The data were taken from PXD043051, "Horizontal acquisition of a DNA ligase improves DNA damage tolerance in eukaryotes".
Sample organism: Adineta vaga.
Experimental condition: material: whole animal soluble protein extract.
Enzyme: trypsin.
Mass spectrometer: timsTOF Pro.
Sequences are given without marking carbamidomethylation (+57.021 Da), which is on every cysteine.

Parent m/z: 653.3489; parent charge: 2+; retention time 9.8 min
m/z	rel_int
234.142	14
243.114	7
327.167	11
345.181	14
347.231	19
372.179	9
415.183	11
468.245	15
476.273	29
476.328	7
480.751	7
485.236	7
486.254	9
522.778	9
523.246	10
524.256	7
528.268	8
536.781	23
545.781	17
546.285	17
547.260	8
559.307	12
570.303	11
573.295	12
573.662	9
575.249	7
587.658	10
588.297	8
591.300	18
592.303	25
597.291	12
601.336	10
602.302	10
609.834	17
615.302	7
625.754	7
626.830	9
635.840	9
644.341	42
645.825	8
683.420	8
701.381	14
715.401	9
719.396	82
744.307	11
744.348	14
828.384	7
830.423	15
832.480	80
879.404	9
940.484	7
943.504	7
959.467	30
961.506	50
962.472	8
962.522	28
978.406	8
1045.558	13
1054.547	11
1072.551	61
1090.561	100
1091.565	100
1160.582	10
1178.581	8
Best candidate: SKEEIKDELSK
ID confidence: 99%
Close rivals: none
Modified residues: none
Monoisotopic mass: 1304.6824 Da
Bond coverage: 9 of 10
Observed mass: 1304.683 Da
Stretches of unproven order: S10-K11
Annotation: 234.14 is y2+, 327.17 is b3-H2O+, 345.18 is b3+, 347.23 is y3+, 372.18 is internal EEI, 476.27 is y4+, 486.25 is internal EIKD, 528.27 is b9-NH3++, 536.78 is b9++, 545.78 is y9++, 546.29 is y9++ isotope, 573.30 is y5-H2O+, 591.30 is y5+, 609.83 is y10++, 644.34 is p-H2O++, 701.38 is y6-H2O+, 715.40 is b6+, 719.40 is y6+, 830.42 is b7+, 832.48 is y7+, 943.50 is y8-H2O+, 959.47 is b8+, 961.51 is y8+, 1054.55 is b9-H2O+, 1072.55 is b9+, 1090.56 is y9+, 1091.57 is y9+ isotope